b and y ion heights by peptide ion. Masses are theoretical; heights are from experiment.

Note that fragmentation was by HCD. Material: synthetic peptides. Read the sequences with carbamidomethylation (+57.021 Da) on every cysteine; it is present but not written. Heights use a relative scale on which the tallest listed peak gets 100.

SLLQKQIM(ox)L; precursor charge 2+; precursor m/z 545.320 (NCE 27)
132.102 6 y1
201.123 95 b2
279.137 59 y2
314.207 28 b3
349.713 3 b6^2
388.720 4 y6^2
392.221 7 y3
406.255 7 b7^2
442.266 12 b4
445.262 82 y7^2
479.773 20 b8^2
501.804 3 y8^2
520.280 6 y4
570.361 4 b5
648.375 52 y5
698.420 22 b6
776.433 74 y6
811.504 51 b7
889.518 100 y7
958.539 12 b8

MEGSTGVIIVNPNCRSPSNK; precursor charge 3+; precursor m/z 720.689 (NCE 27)
147.113 7 y1
261.090 49 b2
261.156 2 y2
318.112 12 b3
405.144 6 b4
445.241 4 y4
530.254 7 y9^2
532.273 3 y5
587.275 11 y10^2
636.809 13 y11^2
662.281 4 b7
693.351 34 y12^2
749.893 54 y13^2
799.428 12 y14^2
827.938 45 y15^2
878.462 27 y16^2
921.978 11 y17^2
950.489 100 y18^2
1015.010 28 y19^2
1059.500 13 y9
1173.543 15 y10
1272.611 6 y11
1385.695 4 y12
1498.779 3 y13

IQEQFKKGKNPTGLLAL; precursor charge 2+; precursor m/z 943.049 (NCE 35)
203.139 9 y2
242.150 100 b2
316.223 3 y3
371.193 39 b3
499.251 17 b4
646.320 13 b5
684.429 15 y7
700.388 4 b12^2
728.899 13 b13^2
774.414 5 b6
785.441 42 b14^2
798.472 4 y8
841.983 25 b15^2
877.502 16 b16^2
886.507 6 y16^2
902.509 15 b7
959.531 10 b8
983.588 8 y10
1087.626 9 b9
1111.683 16 y11
1201.669 16 b10
1239.778 9 y12
1386.847 5 y13
1643.948 5 y15

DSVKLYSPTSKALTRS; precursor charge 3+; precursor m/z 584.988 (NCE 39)
106.050 13 y1
203.066 19 b2
262.151 5 y2
338.211 7 y6^2
363.199 16 y3
381.727 8 y7^2
430.230 5 b4
432.251 9 y8^2
476.283 39 y4
480.777 45 y9^2
524.293 27 y10^2
543.314 17 b5
547.320 100 y5
605.825 12 y11^2
662.367 17 y12^2
675.415 31 y6
706.377 7 b6
726.414 12 y13^2
762.447 46 y7
793.409 16 b7
863.495 22 y8
960.547 31 y9
1047.579 14 y10
1210.643 6 y11

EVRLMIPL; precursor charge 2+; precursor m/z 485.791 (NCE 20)
132.102 7 y1
229.155 97 y2
342.239 3 y3
371.718 2 b6^2
420.244 12 b7^2
629.344 4 b5
742.428 100 b6
839.481 5 b7

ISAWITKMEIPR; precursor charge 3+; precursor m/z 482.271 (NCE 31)
175.119 3 y1
201.123 13 b2
272.172 20 y2
385.256 11 y3
387.221 8 y6^2
437.744 12 y7^2
458.240 6 b4
494.286 22 y8^2
514.298 14 y4
571.324 1 b5
587.320 34 b10^2
587.326 34 y9^2
622.845 37 y10^2
645.339 39 y5
666.361 100 y11^2
672.372 1 b6
773.434 23 y6
874.482 56 y7
987.566 21 y8
1060.550 2 b9
1173.634 2 b10
1173.645 2 y9

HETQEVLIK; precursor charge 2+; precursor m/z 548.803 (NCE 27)
147.113 55 y1
260.197 42 y2
267.109 87 b2
313.132 3 b5^2
362.667 27 b6^2
368.156 7 b3
373.281 19 y3
419.209 17 b7^2
472.349 16 y4
475.751 1 b8^2
496.215 5 b4
601.392 4 y5
625.258 31 b5
724.326 63 b6
729.451 7 y6
830.498 100 y7
837.410 96 b7
950.494 37 b8
959.541 64 y8

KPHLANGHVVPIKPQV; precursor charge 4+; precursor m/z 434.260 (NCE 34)
118.086 16 y1
226.155 28 b2
238.653 2 b4^2
246.145 6 y2
274.171 3 b5^2
285.824 9 b8^3
318.847 3 b9^3
341.218 35 y6^2
343.198 100 y3
351.870 1 b10^3
359.703 2 b7^2
363.214 11 b3
428.233 94 b8^2
471.293 31 y4
476.298 2 b4
477.767 20 b9^2
527.301 8 b10^2
584.377 9 y5
681.429 51 y6
718.399 17 b7
780.498 5 y7
855.458 8 b8
879.566 1 y8

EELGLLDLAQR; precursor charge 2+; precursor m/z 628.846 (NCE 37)
175.119 24 y1
259.092 48 b2
303.178 8 y2
372.177 4 b3
374.215 18 y3
429.198 6 b4
487.299 79 y4
542.282 1 b5
602.326 71 y5
715.410 96 y6
828.494 24 y7
885.515 100 y8
998.599 40 y9

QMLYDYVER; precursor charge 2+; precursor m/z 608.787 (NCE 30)
175.119 23 y1
260.106 21 b2
304.162 13 y2
373.190 17 b3
403.230 14 y3
422.695 3 y6^2
479.237 2 y7^2
566.293 65 y4
681.320 88 y5
844.384 100 y6
957.468 91 y7
1088.508 11 y8

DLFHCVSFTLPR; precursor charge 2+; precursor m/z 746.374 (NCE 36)
175.119 13 y1
229.118 16 b2
272.172 16 y2
385.256 6 y3
486.303 5 y4
513.246 12 b4
558.785 32 y9^2
633.372 5 y5
673.276 5 b5
720.404 35 y6
819.472 35 y7
979.503 100 y8
1116.562 30 y9

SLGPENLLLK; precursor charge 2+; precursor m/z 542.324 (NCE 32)
147.113 18 y1
201.123 49 b2
258.145 11 b3
260.197 16 y2
355.198 1 b4
365.229 1 y6^2
373.281 11 y3
413.755 66 y7^2
442.266 38 y8^2
486.365 6 y4
498.808 3 y9^2
598.283 1 b6
600.408 14 y5
729.451 18 y6
824.451 1 b8
826.503 19 y7
883.525 100 y8
937.535 1 b9
996.609 1 y9